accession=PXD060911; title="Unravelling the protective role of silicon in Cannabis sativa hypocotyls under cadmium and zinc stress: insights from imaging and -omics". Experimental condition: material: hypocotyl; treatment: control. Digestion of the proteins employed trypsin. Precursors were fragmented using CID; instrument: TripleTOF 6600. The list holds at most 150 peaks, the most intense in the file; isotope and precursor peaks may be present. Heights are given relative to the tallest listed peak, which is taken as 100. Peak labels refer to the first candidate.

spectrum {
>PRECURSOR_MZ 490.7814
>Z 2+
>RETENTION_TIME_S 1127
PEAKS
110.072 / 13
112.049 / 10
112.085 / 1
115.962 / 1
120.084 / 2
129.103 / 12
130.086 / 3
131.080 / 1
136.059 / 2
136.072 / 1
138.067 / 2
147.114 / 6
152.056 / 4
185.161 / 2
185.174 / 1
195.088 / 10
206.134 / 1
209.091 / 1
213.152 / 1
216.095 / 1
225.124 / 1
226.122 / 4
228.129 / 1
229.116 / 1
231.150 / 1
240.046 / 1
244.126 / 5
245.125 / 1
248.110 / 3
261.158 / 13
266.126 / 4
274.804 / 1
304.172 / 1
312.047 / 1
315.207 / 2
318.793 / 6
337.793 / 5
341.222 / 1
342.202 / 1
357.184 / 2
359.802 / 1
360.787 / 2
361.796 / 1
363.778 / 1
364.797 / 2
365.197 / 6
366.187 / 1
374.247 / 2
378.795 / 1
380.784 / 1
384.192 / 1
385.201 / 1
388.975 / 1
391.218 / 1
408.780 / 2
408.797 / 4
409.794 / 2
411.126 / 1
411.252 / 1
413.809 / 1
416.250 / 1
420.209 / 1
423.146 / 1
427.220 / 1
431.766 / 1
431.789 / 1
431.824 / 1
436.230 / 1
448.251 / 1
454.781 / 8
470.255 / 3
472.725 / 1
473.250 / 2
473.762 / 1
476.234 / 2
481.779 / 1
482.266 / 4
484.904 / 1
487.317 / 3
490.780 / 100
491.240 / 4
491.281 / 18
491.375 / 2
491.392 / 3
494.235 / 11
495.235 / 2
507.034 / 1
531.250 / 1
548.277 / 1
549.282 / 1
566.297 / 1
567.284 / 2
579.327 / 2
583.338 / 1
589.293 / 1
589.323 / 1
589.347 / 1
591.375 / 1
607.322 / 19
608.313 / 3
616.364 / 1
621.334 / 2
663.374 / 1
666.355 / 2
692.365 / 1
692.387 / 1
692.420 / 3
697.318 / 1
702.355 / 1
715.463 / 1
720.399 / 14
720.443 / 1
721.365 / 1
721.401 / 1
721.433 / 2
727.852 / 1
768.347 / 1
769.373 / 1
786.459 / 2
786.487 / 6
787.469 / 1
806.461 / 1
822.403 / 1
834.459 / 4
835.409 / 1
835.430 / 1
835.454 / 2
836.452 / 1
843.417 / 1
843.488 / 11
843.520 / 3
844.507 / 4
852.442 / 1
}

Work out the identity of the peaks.
147.114: y1 +K | 261.158: y2 +N | 374.247: y3 +L | 487.317: y4 +L | 616.364: y5 +E | 715.463: y6 +V | 786.459: y7 +A | 843.488: y8 +G | 195.088: b2 +HG | 266.126: b3 +A | 365.197: b4 +V | 494.235: b5 +E | 607.322: b6 +L | 304.172: b6 2+ | 720.399: b7 +L | 834.459: b8 +N | 129.103: y1-H2O | 130.086: y1-NH3 | 244.126: y2-NH3 | 248.110: b3-H2O | 476.234: b5-H2O | 589.323: b6-H2O | 579.327: a6 | 692.420: a7 | 806.461: a8 | 481.779: precursor-H2O 2+ | 482.266: precursor-NH3 2+ | 490.780: precursor 2+ | 229.116: internal VE | 341.222: internal LLN | 342.202: internal VEL | 357.184: internal GAVE | 110.072: immonium H | 245.125: y2-NH3 isotope | 491.281: precursor 2+ isotope | 495.235: b5 isotope | 721.401: b7 isotope | 787.469: y7 isotope | 835.454: b8 isotope | 836.452: b8 2nd isotope

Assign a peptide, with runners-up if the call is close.
HGAVELLNK
How sure: 99%
Other candidates: none in contention